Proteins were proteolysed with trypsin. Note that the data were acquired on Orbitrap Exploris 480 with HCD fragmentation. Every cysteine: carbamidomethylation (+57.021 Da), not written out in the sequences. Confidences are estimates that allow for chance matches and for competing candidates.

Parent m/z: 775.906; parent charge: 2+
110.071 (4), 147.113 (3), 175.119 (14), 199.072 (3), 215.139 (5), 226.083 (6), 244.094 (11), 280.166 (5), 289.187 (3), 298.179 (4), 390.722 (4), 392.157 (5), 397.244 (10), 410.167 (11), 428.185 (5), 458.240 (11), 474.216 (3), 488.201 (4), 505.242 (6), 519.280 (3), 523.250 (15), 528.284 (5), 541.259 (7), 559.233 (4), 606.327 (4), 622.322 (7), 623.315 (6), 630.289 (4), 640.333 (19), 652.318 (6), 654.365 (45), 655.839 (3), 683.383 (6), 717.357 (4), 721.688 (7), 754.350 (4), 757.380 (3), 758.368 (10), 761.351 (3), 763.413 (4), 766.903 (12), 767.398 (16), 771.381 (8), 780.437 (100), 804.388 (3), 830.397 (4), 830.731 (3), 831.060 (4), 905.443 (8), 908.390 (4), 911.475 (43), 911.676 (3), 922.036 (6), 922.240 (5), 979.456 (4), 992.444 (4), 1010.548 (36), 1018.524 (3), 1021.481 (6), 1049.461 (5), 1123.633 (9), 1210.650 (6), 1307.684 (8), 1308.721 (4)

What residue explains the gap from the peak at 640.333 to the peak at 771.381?
The gap equals 131.048 and corresponds to methionine (M), which has a residue mass of 131.040.

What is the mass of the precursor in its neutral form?
(m/z − 1.00728) × 2 = 1549.797 Da.

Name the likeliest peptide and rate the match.
ENPSLVMPPKPADR (0.99)

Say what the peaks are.
y7 780.437 | y12^2 654.365 | y8 911.475 | y9 1010.548 | b6 640.333 | p-NH3^2 767.398 | b5-H2O 523.250 | y1 175.119 | p-H2O^2 766.903 | b4-H2O 410.167 | y4 458.240 | b2 244.094 | internal PSLV 397.244 | y10 1123.633 | b7 771.381 | b5 541.259 | b6-H2O 622.322 | b6-NH3 623.315 | y6 683.383 | b2-H2O 226.083 | y11 1210.650 | internal PSLVM 528.284 | b4 428.185 | internal PSL-H2O 280.166 | internal PSL 298.179 | y7^2 390.722 | internal PPKPAD 606.327 | y7-NH3 763.413 | b7-NH3 754.350

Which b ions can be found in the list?
b2, b4, b5, b6 and b7.

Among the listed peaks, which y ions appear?
y1, y4, y6, y7, y8, y9, y10, y11 and y12.